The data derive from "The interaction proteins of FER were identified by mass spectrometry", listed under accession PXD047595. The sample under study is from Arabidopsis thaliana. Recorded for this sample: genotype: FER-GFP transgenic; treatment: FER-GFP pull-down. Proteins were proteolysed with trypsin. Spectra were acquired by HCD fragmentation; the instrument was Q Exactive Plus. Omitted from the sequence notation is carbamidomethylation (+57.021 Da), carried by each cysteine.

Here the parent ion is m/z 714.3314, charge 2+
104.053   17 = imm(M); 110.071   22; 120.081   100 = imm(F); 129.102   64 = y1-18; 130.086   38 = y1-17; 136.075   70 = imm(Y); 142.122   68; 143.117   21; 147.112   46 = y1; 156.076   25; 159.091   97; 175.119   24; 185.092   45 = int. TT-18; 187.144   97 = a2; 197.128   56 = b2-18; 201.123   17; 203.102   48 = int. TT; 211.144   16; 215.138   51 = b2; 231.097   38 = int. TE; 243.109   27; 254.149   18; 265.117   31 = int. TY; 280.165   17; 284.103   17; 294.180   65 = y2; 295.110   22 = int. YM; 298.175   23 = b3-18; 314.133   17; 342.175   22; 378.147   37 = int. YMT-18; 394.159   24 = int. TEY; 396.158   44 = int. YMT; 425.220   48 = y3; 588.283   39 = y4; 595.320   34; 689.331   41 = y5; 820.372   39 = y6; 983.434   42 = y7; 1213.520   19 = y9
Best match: ITTEYMTYMFK
Match confidence: near certain
Elemental formula: C66H98N12O19S2; Theoretical neutral mass: 1426.6513 Da; Bonds covered: 8 of 10; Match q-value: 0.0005; Precursor neutral mass: 1426.648 Da; Order taken from the database: I1-T2, T3-E4